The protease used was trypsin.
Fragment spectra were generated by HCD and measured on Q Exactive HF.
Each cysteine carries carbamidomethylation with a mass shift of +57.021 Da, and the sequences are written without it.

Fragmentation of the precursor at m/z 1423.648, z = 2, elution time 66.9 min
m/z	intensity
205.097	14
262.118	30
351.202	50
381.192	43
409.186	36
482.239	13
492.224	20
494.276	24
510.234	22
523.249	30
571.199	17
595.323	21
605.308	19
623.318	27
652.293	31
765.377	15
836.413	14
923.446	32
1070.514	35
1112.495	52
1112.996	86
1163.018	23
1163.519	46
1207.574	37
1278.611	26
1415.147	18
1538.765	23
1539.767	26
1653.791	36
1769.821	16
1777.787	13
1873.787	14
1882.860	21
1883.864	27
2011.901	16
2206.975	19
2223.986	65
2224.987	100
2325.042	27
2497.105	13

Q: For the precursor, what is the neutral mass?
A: First m/z − 1.00728, then × 2: 2845.281 Da.

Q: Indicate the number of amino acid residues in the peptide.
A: Residues: 27.

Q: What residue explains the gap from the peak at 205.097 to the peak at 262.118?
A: The gap comes to 57.021. The residue that fits is glycine (G), residue mass 57.021.

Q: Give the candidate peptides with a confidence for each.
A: GFGFITPDEGGN[+0.9840]DLFAHFSAIEGN[+0.9840]GFK [98%]

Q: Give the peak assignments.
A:
351.20 y_3
523.25 y_5
652.29 y_6
765.38 y_7
836.41 y_8
923.45 y_9
1070.51 y_10
1207.57 y_11
1278.61 y_12
1538.77 y_14
1653.79 y_15
1882.86 y_18
2011.90 y_19
2223.99 y_21
1112.50 y_21(2+)
2325.04 y_22
1163.02 y_22(2+)
205.10 b_2
262.12 b_3
409.19 b_4
623.32 b_6
605.31 b_6-H2O
381.19 a_4
595.32 a_6
1415.15 p-NH3(2+)
571.20 internal-PDEGGN[+0.9840]
1113.00 y_21(2+) 13C
1163.52 y_22(2+) 13C
1539.77 y_14 13C
1883.86 y_18 13C
2224.99 y_21 13C

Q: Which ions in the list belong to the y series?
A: y3, y5, y6, y7, y8, y9, y10, y11, y12, y14, y15, y18, y19, y21 and y22.

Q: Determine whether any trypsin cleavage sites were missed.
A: Missed sites: 0.

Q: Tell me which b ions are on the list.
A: b2, b3, b4 and b6.

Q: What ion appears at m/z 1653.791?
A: m/z 1653.791 corresponds to y_15, i.e. the last 15 residues (DLFAHFSAIEGNGFK), charge 1+.